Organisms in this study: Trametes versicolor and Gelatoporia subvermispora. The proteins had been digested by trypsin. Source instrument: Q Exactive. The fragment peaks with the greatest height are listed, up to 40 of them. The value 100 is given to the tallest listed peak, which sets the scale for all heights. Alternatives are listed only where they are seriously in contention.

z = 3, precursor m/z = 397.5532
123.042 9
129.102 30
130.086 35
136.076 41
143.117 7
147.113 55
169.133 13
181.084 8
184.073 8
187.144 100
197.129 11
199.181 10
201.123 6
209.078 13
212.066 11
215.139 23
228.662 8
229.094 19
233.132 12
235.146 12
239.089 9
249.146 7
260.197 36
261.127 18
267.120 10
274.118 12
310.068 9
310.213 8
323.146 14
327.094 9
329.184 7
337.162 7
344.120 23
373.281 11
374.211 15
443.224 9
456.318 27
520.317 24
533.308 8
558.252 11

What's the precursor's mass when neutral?
The m/z less the proton mass (1.00728), all multiplied by 3, is 1189.638 Da.

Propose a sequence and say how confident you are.
TLNNDIM(+15.99)LIK, probability 99%

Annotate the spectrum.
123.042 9 unassigned
129.102 30 y1-H2O
130.086 35 y1-NH3
136.076 41 unassigned
143.117 7 unassigned
147.113 55 y1
169.133 13 unassigned
181.084 8 unassigned
184.073 8 unassigned
187.144 100 y3++
197.129 11 b2-H2O
199.181 10 unassigned
201.123 6 unassigned
209.078 13 unassigned
212.066 11 unassigned
215.139 23 b2
228.662 8 unassigned
229.094 19 internal NN
233.132 12 internal IM(+15.99)-CO
235.146 12 unassigned
239.089 9 unassigned
249.146 7 unassigned
260.197 36 y2
261.127 18 internal IM(+15.99)
267.120 10 unassigned
274.118 12 unassigned
310.068 9 unassigned
310.213 8 unassigned
323.146 14 unassigned
327.094 9 unassigned
329.184 7 b3
337.162 7 unassigned
344.120 23 internal NND
373.281 11 y3
374.211 15 internal IM(+15.99)L
443.224 9 b4
456.318 27 y4-CH4SO
520.317 24 y4
533.308 8 unassigned
558.252 11 b5

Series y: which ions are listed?
y1, y2, y3 and y4.

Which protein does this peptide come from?
Serine protease 1 (PRSS1, P00760, Bos taurus), residues 103 to 112.